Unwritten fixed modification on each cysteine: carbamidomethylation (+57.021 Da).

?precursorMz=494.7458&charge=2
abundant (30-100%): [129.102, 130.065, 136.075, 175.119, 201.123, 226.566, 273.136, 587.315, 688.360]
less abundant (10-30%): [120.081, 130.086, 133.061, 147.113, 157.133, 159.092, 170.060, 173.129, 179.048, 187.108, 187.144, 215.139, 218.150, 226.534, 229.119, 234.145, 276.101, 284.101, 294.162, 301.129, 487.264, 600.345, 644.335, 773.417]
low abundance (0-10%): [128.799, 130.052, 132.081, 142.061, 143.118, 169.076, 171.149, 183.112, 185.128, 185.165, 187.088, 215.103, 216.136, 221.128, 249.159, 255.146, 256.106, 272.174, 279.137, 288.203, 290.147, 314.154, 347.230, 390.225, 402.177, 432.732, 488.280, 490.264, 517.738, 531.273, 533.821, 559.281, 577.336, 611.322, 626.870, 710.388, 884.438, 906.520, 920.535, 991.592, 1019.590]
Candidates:
  NWTPTVDR (confidence 0.95)
Mods: none
Chemical formula: C43H65N13O14
Error: -0.4 ppm
Intensity explained: 32%
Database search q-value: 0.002
Organism: Fervidobacterium changbaicum
Order taken from the database: N1-W2, T5-V6
Annotation:
175.119 y1
290.147 y2
490.264 y4
587.315 y5
294.162 y5^2
688.360 y6
301.129 b2
402.177 b3
284.101 b2-NH3
273.136 a2
159.092 imm(W)

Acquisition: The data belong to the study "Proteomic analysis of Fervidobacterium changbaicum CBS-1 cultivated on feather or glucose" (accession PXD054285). Sample: Fervidobacterium changbaicum. Conditions of this sample: strain: CBS-1; genome: CP026721. The protease here was trypsin. For these measurements the instrument was Orbitrap Exploris 480.